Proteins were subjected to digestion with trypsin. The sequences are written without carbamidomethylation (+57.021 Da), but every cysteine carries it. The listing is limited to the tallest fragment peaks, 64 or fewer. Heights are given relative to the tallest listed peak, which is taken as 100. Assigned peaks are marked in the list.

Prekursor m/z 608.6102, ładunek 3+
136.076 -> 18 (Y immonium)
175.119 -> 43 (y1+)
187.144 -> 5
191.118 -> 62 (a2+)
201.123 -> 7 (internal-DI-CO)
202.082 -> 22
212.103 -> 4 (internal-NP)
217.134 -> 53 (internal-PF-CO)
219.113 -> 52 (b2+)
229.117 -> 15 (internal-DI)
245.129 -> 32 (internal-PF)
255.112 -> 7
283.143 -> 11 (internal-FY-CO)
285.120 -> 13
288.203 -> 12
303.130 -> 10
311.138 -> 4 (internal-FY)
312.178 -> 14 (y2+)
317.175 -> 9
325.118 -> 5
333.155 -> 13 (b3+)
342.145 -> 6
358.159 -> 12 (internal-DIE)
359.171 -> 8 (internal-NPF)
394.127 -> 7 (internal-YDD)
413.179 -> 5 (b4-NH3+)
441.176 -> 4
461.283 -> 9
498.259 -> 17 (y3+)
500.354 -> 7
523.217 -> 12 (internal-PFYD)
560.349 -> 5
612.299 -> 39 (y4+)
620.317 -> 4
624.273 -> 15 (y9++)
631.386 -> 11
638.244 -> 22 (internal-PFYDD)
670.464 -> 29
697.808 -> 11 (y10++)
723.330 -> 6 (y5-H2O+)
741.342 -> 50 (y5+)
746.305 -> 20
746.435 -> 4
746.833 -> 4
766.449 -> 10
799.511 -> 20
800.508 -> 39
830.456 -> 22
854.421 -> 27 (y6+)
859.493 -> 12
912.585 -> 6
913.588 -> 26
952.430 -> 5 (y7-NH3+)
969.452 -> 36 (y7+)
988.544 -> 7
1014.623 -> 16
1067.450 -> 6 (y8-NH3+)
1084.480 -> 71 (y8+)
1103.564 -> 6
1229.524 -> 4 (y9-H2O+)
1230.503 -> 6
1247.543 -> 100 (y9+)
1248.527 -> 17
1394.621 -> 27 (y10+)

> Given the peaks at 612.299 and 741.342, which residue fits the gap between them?
gap=129.043; residue=glutamate (E); residue mass=129.043

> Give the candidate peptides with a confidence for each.
1. FANPFYDDIENWHR (0.99)

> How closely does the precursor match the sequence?
The calculated value is m/z 608.6094, and the resulting error is +1.3 ppm.

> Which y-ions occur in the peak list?
y1, y2, y3, y4, y5, y6, y7, y8, y9 and y10.